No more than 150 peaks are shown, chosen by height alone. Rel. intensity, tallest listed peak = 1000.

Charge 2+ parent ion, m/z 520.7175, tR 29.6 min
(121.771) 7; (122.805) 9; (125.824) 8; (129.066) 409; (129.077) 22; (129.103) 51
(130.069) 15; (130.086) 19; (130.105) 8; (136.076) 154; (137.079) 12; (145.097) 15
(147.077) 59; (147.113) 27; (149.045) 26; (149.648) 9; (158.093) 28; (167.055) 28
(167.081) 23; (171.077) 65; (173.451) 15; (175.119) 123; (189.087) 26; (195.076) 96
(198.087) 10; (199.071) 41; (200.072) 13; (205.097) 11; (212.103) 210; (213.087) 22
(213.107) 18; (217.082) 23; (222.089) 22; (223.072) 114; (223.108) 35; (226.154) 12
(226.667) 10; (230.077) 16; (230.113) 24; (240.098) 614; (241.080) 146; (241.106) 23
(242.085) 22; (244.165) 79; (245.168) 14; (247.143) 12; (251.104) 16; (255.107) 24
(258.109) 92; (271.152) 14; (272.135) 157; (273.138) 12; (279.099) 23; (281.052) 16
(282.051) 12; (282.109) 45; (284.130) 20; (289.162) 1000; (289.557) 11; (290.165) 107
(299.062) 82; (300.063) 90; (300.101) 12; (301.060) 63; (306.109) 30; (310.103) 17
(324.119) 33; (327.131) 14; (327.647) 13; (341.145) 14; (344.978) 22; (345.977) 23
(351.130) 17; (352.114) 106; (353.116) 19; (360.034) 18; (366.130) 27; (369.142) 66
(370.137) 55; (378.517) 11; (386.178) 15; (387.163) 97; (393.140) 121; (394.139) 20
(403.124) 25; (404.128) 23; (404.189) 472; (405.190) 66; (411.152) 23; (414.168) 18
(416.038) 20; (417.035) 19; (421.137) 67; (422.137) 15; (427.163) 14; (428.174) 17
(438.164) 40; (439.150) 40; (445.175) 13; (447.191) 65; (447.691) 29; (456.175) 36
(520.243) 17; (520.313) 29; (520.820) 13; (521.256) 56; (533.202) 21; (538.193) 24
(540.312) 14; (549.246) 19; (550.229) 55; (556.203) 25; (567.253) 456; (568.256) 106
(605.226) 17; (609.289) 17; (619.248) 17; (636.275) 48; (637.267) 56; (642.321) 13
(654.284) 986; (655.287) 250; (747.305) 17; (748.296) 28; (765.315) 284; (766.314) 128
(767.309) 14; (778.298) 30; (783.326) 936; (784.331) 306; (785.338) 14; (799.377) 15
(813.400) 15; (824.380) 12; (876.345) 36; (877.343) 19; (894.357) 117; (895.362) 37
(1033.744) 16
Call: EQESYDNR (firm)
PTMs: none
Molecular formula: C41H61N13O19
Precursor mass error: -0.2 ppm
Share of listed intensity explained: 71%
Organism: Homo sapiens
Precursor neutral mass: 1039.420 Da
Stretches of unproven order: E1-Q2
Annotation:
mz,ion
136.076,Imm-Y
137.079,Imm-Y M+1
158.093,y1-NH3
175.119,y1
189.087,ES-CO internal
199.071,ES-H2O internal
217.082,ES internal
223.108,SY-CO internal
230.077,DN internal
230.113,a2
240.098,b2-H2O
241.080,b2-NH3
242.085,b2-NH3 M+1
251.104,SY internal
258.109,b2
271.152,y2-H2O
272.135,y2-NH3
273.138,y2-NH3 M+1
279.099,YD internal
284.130,y4 2+
289.162,y2
290.165,y2 M+1
327.647,y5 2+
366.130,SYD internal
369.142,b3-H2O
386.178,y3-H2O
387.163,y3-NH3
393.140,YDN internal
404.189,y3
405.190,y3 M+1
447.191,y7-H2O 2+
447.691,y7-H2O 2+ M+1
456.175,b4-H2O
549.246,y4-H2O
550.229,y4-NH3
567.253,y4
568.256,y4 M+1
636.275,y5-H2O
654.284,y5
655.287,y5 M+1
765.315,y6-H2O
766.314,y6-H2O M+1
783.326,y6
784.331,y6 M+1
785.338,y6 M+2
894.357,y7-NH3
895.362,y7-NH3 M+1

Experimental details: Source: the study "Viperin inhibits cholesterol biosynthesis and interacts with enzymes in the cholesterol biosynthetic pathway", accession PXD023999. organism=Homo sapiens. Experimental condition: strain: HEK293T; material: cells; genotype: 3x-FLAG-viperin overexpression; treatment: anti-FLAG pull-down; extract: anti-FLAG immunoprecipitation. Digest: trypsin. Instrument: Orbitrap Fusion; fragmentation: HCD.